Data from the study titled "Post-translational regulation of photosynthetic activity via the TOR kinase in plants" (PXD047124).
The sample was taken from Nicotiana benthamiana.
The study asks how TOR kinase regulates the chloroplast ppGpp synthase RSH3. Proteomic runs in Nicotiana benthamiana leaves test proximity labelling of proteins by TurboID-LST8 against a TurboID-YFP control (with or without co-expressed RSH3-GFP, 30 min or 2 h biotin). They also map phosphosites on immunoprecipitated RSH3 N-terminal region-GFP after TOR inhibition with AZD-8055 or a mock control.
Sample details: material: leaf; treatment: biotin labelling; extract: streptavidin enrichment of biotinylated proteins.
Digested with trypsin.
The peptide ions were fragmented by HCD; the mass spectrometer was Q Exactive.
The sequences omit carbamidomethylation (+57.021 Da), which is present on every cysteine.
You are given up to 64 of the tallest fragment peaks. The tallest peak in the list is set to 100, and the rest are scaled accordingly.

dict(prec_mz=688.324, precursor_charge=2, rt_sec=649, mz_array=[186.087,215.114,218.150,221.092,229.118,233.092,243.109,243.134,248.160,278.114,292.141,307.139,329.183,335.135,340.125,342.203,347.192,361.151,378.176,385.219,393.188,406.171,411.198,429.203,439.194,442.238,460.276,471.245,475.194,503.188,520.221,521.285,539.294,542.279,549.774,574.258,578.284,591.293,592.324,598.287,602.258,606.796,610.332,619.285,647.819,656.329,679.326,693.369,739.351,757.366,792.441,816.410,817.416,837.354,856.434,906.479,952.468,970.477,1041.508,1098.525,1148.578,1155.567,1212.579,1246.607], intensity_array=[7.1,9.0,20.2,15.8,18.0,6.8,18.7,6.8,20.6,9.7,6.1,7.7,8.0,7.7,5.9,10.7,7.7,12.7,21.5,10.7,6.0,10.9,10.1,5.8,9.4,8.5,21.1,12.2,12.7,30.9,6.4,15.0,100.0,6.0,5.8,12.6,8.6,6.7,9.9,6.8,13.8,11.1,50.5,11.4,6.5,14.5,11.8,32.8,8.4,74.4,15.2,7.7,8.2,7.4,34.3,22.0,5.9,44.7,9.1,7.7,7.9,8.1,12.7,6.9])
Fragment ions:
- AN internal, 186.087
- b2, 221.092
- GAN internal, 243.109
- y2, 248.160
- b3, 278.114
- PGH internal, 292.141
- a4, 307.139
- b4, 335.135
- NVM[Oxidation] internal, 361.151
- a5, 378.176
- y3, 385.219
- PGHT internal, 393.188
- b5, 406.171
- y4, 442.238
- b6-NH3, 503.188
- b6, 520.221
- y5-H2O, 521.285
- y5, 539.294
- y11++, 549.774
- y12++, 578.284
- a7, 591.293
- y6-H2O, 592.324
- y13-NH3++, 598.287
- b7-NH3, 602.258
- y13++, 606.796
- y6, 610.332
- b7, 619.285
- prec-CH4SO++, 656.329
- prec-H2O++, 679.326
- y7-CH4SO, 693.369
- y7-H2O, 739.351
- y7, 757.366
- y8-CH4SO, 792.441
- b9, 837.354
- y8, 856.434
- y9-CH4SO, 906.479
- y9-H2O, 952.468
- y9, 970.477
- y10, 1041.508
- y11, 1098.525
- y13-CH4SO, 1148.578
- y12, 1155.567
- y13, 1212.579
Putative peptide: YGGGANVM[Oxidation]APGHTK
ID confidence: confident, 99%
Chemical formula: C58H90N18O19S | Calculated monoisotopic mass: 1374.6350 Da | Matched intensity: 78% | Bond coverage: 12 of 13 | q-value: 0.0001